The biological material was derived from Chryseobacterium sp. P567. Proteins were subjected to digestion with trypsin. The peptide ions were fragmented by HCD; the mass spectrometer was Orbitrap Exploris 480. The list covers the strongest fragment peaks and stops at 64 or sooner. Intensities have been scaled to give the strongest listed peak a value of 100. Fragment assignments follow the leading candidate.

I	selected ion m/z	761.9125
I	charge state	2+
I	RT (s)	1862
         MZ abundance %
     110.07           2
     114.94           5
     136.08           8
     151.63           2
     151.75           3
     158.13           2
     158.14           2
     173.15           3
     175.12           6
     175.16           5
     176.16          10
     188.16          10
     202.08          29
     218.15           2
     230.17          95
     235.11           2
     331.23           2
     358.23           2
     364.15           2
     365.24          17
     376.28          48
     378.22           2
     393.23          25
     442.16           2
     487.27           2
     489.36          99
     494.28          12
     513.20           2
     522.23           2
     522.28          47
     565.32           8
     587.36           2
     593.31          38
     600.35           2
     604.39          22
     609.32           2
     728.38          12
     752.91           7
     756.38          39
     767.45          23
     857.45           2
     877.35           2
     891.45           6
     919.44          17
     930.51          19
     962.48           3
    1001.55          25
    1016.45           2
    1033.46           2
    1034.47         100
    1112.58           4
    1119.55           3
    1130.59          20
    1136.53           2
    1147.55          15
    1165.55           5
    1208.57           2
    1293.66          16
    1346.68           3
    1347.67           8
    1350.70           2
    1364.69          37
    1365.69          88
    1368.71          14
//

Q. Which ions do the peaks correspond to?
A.
- y1, 376.28
- y2, 489.36
- y3, 604.39
- y4, 767.45
- y5, 930.51
- y6, 1001.55
- y7, 1130.59
- b1, 393.23
- b2, 522.28
- b3, 593.31
- b4, 756.38
- b5, 919.44
- b6, 1034.47
- b7, 1147.55
- y3-NH3, 587.36
- y7-H2O, 1112.58
- b6-H2O, 1016.45
- a1, 365.24
- a2, 494.28
- a3, 565.32
- a4, 728.38
- a5, 891.45
- a7, 1119.55
- precursor-H2O 2+, 752.91
- internal-AY, 235.11
- internal-EAY, 364.15
- internal-YYD, 442.16
- internal-AYYD, 513.20
- imm. Y, 136.08
- tag ion, 230.17

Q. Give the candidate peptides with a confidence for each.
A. (tmt)-YEAYYDIK(tmt) (confidence 99%)

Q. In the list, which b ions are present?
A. b1, b2, b3, b4, b5, b6 and b7.

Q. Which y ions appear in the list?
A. y1, y2, y3, y4, y5, y6 and y7.

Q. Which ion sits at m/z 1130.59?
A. m/z 1130.59 is identified as y7, representing the last 7 residues (EAYYDIK), charge 1+.